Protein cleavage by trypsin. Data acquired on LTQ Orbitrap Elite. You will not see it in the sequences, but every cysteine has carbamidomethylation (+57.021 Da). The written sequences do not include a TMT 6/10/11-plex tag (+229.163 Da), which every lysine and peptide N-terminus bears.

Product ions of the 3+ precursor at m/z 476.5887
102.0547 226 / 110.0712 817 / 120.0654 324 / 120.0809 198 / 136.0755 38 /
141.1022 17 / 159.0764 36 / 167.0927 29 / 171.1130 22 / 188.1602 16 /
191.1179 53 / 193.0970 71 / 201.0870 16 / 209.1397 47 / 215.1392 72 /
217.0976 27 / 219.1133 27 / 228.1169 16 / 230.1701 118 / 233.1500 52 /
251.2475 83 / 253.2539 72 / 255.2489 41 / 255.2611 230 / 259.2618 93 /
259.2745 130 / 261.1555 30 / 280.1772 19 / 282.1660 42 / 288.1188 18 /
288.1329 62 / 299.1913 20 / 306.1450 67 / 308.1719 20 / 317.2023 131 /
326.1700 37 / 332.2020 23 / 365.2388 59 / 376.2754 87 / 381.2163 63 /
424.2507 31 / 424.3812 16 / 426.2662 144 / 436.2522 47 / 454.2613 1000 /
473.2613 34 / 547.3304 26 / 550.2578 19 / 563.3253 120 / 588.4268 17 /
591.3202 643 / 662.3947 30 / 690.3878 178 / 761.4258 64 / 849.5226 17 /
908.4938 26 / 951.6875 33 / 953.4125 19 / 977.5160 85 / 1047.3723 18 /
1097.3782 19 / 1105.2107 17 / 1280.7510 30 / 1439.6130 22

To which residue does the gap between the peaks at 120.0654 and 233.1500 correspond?
The spacing comes out at 113.0846. That corresponds to leucine or isoleucine (L/I), residue mass 113.0841.

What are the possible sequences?
SHHVAFSAELT
Probability: 0.99

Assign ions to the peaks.
454.2613	b2
110.0712	immonium H
591.3202	b3
120.0654	y1
102.0547	y1-H2O
120.0809	immonium F
690.3878	b4
426.2662	a2
317.2023	b1
563.3253	a3
230.1701	whole tag
977.5160	b7-H2O
215.1392	y2-H2O
306.1450	int AFS
761.4258	b5
381.2163	b5++
288.1329	int AFS-H2O
191.1179	int AF-CO
233.1500	y2
436.2522	b2-H2O
159.0764	int SA
662.3947	a4
219.1133	int AF
908.4938	b6
171.1130	int VA
308.1719	int HVA
288.1188	int SAE
201.0870	int AE

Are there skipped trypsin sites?
The peptide contains none.